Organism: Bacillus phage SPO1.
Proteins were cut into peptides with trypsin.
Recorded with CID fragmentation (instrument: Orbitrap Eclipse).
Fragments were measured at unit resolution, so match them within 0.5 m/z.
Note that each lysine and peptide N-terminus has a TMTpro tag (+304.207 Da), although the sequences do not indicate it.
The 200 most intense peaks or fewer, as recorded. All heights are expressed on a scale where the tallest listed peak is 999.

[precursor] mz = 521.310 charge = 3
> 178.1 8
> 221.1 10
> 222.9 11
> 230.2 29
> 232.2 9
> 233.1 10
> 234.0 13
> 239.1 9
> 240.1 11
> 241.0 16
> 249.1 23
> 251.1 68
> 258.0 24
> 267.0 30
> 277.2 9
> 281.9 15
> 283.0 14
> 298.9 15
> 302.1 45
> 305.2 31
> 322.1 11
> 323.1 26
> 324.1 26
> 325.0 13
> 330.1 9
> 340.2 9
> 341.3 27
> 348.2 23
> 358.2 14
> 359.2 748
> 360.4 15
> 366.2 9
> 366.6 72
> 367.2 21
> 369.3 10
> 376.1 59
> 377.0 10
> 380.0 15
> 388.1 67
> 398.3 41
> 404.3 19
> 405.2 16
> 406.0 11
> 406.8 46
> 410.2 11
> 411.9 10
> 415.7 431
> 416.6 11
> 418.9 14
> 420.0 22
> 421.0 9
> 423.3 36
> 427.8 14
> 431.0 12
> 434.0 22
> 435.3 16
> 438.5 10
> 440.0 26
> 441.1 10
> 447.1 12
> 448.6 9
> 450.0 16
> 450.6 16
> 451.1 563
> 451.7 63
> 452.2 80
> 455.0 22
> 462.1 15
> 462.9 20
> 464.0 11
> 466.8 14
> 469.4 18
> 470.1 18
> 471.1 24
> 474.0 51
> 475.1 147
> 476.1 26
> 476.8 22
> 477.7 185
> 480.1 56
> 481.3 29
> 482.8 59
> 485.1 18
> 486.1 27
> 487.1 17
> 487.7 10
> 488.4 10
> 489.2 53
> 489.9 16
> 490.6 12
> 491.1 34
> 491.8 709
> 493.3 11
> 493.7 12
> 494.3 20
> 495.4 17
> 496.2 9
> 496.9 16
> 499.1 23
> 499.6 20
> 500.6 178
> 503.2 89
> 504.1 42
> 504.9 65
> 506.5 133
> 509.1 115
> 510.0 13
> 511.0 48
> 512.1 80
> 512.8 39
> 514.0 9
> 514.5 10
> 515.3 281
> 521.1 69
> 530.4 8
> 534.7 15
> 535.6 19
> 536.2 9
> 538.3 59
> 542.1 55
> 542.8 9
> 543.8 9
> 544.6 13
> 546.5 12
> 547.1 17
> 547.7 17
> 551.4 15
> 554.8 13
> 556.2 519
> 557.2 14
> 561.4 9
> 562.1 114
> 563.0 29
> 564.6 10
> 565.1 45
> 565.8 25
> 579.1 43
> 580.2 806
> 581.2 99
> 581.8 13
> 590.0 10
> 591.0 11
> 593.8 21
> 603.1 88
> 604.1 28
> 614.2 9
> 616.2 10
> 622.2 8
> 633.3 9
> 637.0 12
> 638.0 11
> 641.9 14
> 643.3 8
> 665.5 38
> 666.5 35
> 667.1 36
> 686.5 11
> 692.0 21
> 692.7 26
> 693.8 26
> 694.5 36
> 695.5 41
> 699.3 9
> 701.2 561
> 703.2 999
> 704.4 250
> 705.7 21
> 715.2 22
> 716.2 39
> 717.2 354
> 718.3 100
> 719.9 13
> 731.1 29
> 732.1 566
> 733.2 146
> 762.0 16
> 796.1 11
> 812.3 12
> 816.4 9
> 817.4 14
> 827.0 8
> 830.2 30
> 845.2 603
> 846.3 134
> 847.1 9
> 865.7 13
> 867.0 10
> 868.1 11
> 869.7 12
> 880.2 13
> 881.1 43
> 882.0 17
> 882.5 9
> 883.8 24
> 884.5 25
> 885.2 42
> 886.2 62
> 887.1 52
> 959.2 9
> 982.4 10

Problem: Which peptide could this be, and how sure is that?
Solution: AVQELHEK
Est. probability: 99%

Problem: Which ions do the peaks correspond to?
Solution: y1 (451.1) | y2 (580.2) | y3 (717.2) | y3++ (359.2) | y4 (830.2) | y4++ (415.7) | y5++ (480.1) | b1 (376.1) | b2 (475.1) | b3 (603.1) | b4 (732.1) | b5 (845.2) | b6++ (491.8) | b7++ (556.2) | y2-H2O (562.1) | precursor-H2O+++ (515.3) | b1 M+1 (377.0) | b2 M+1 (476.1) | y2-H2O M+1 (563.0) | y2 M+1 (581.2) | b3 M+1 (604.1) | y3 M+1 (718.3) | b4 M+1 (733.2) | b5 M+1 (846.3)

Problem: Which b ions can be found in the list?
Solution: b1, b2, b3, b4, b5, b6 and b7.

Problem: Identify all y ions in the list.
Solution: y1, y2, y3, y4 and y5.

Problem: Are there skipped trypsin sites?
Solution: No missed sites.